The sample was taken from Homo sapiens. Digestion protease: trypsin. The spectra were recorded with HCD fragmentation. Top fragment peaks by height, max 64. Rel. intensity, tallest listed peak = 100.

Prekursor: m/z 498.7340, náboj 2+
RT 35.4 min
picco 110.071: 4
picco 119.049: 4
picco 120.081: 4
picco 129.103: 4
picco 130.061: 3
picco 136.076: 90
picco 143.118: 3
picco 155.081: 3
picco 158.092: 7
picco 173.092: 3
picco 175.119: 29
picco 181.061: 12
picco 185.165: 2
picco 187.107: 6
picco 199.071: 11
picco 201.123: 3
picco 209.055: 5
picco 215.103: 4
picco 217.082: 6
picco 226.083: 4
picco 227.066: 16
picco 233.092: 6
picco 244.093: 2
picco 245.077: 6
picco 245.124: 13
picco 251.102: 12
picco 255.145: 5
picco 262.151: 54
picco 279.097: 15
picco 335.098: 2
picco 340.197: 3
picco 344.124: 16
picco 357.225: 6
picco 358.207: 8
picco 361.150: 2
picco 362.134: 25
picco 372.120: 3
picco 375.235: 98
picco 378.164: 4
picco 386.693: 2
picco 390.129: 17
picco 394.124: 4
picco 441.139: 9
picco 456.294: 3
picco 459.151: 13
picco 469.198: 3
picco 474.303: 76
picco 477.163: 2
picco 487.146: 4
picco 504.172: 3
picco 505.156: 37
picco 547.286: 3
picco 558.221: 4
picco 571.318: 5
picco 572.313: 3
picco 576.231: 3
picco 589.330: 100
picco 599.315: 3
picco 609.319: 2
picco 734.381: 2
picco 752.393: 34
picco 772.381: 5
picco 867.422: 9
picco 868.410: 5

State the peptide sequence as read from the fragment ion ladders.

A precursor at m/z 498.7340 with charge 2+ means a neutral mass of 995.453 Da.

y-ion series, C-terminus onward, starting at 19.018 (water plus a proton):
y1 175.119: +156.101 = R
y2 262.151: +87.032 = S
y3 375.235: +113.084 = L/I
y4 474.303: +99.068 = V
y5 589.330: +115.027 = D
y6 752.393: +163.063 = Y
y7 867.422: +115.029 = a gap consistent with D
What remains between the final y ion and the whole peptide (MH+)? 129.04 = E

Together the steps give E[115.029]YDVLSR, with each open stretch written as its mass. L is written for L/I.

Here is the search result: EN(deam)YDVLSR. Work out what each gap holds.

N(deam) weighs 115.027, for the gap of 115.029.
Total: 995.456 Da calculated, 995.453 Da from the precursor.

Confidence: 0.99
Assignments: 589.330 is y5, 375.235 is y3, 136.076 is imm. Y, 474.303 is y4, 262.151 is y2, 505.156 is b4-H2O, 752.393 is y6, 175.119 is y1, 390.129 is b3-H2O, 227.066 is b2-H2O, 279.097 is internal N(deam)Y, 245.124 is y2-NH3, 251.102 is internal N(deam)Y-CO, 867.422 is y7, 358.207 is y3-NH3, 158.092 is y1-NH3, 245.077 is b2, 217.082 is a2, 357.225 is y3-H2O, 187.107 is internal DV-CO, 571.318 is y5-H2O, 215.103 is internal DV, 378.164 is internal YDV, 394.124 is internal N(deam)YD, 201.123 is internal LS, 456.294 is y4-H2O, 734.381 is y6-H2O